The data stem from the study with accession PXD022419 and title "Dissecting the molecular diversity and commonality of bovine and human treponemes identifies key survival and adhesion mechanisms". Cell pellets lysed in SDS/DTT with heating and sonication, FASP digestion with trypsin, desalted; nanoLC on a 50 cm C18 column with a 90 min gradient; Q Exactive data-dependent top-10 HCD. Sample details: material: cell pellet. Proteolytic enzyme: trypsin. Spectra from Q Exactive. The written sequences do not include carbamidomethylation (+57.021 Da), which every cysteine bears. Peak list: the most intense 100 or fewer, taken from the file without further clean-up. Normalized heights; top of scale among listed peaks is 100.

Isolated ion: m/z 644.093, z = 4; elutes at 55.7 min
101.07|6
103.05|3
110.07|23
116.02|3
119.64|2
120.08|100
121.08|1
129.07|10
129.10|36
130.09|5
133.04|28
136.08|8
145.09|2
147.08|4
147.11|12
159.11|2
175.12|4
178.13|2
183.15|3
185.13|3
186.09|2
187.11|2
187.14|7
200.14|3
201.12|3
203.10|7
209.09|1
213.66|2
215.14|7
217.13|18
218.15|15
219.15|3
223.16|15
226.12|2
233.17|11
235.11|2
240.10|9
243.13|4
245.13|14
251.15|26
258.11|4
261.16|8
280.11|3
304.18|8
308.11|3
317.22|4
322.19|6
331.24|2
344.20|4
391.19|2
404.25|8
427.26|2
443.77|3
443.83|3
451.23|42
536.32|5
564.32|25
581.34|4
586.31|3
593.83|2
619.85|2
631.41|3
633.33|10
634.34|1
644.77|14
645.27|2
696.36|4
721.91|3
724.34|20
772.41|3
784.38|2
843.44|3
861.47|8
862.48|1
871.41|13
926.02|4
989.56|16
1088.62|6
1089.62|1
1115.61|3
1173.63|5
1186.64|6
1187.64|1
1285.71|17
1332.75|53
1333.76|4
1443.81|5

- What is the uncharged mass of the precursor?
  The m/z less the proton mass (1.00728), all multiplied by 4, is 2572.343 Da.

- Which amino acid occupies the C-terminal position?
  K, that is, lysine.

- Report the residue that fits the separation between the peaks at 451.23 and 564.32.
  Gap: 113.09 | Match: leucine or isoleucine (L/I) | Residue mass: 113.08

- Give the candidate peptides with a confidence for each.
  1) HLAEICFLEQPFVKDDKVSVAK (99%)

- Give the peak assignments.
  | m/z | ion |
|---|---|
| 110.07 | immonium H |
| 120.08 | immonium F |
| 121.08 | immonium F 13C |
| 129.10 | y1-H2O |
| 130.09 | y1-NH3 |
| 133.04 | immonium C(cam) |
| 147.11 | y1 |
| 159.11 | y3(2+) |
| 185.13 | internal LA |
| 187.11 | internal VS |
| 200.14 | y2-H2O |
| 201.12 | y2-NH3 |
| 215.14 | internal EI-CO |
| 217.13 | internal PF-CO |
| 218.15 | y2 |
| 223.16 | a2 |
| 226.12 | b4(2+) |
| 233.17 | internal FL-CO |
| 240.10 | internal EQ-H2O |
| 243.13 | internal EI |
| 245.13 | internal PF |
| 251.15 | b2 |
| 258.11 | internal EQ |
| 261.16 | internal FL |
| 280.11 | internal CF-CO |
| 304.18 | b3-H2O |
| 308.11 | internal CF |
| 317.22 | y3 |
| 322.19 | b3 |
| 344.20 | internal PFV |
| 404.25 | y4 |
| 451.23 | b4 |
| 536.32 | a5 |
| 564.32 | b5 |
| 631.41 | y6 |
| 721.91 | y13-H2O(2+) |
| 724.34 | b6 |
| 784.38 | b13-NH3(2+) |
| 861.47 | y8 |
| 862.48 | y8 13C |
| 871.41 | b7 |
| 989.56 | y9 |
| 1088.62 | y10 |
| 1089.62 | y10 13C |
| 1332.75 | y12 |